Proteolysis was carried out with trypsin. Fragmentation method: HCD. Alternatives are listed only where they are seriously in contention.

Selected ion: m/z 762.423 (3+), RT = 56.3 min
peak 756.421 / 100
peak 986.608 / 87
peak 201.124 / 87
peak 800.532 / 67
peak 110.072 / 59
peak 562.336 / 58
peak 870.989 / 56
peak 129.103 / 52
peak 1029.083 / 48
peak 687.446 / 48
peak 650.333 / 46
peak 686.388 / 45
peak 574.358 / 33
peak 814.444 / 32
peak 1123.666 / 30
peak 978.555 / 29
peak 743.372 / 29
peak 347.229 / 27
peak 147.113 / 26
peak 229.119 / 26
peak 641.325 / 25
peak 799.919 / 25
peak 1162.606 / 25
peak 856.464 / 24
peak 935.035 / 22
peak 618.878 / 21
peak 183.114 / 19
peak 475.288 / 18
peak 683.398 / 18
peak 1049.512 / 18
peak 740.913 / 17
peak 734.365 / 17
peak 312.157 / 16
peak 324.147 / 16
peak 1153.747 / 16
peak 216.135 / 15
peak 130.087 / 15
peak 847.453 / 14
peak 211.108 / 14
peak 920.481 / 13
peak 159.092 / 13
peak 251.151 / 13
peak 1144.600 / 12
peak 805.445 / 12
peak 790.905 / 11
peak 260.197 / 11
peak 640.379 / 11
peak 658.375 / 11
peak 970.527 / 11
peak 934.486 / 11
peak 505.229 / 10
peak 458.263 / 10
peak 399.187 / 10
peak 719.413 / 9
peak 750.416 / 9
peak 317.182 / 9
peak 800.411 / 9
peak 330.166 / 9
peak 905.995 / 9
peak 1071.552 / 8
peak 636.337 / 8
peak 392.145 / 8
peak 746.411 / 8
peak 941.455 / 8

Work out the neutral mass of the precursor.
The neutral mass is 2284.247 Da, from (m/z − 1.00728) × 3.

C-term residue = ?
K, lysine.

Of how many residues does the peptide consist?
19 residues in total.

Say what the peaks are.
y1 +K (147.113), y2 +L (260.197), y3 +S (347.229), y4 +Q (475.288), y5 +V (574.358), y6 +I (687.446), y7 +I (800.532), y8 +W (986.608), y9 +H (1123.666), y9^2 (562.336), y10^2 +I (618.878), y11^2 +E (683.398), y12^2 +D (740.913), y13^2 +F (814.444), y14^2 +L (870.989), y15^2 +K (935.035), y16^2 +S (978.555), y17^2 +T (1029.083), y17^3 (686.388), y18^3 +V (719.413), b2 +EV (229.119), b3 +T (330.166), b6 +SKL (658.375), b7 +F (805.445), b8 +D (920.481), b9 +E (1049.512), b10 +I (1162.606), b11^2 +H (650.333), b12^2 +W (743.372), b13^2 +I (799.919), b14^2 +I (856.464), b15^2 +V (905.995), y1-H2O (129.103), y1-NH3 (130.087), y4-NH3 (458.263), b2-H2O (211.108), b3-H2O (312.157), b4-H2O (399.187), b10-H2O (1144.600), b11-H2O^2 (641.325), b12-H2O^2 (734.365), b13-H2O^2 (790.905), b14-H2O^2 (847.453), a2 (201.124), precursor-H2O^3 (756.421), internal SK (216.135), internal IH (251.151), internal TSK (317.182), internal HW (324.147), internal FDE (392.145), internal LFDE (505.229), imm(H) (110.072), imm(W) (159.092)

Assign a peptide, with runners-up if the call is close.
EVTSKLFDEIHWIIVQSLK (almost certain)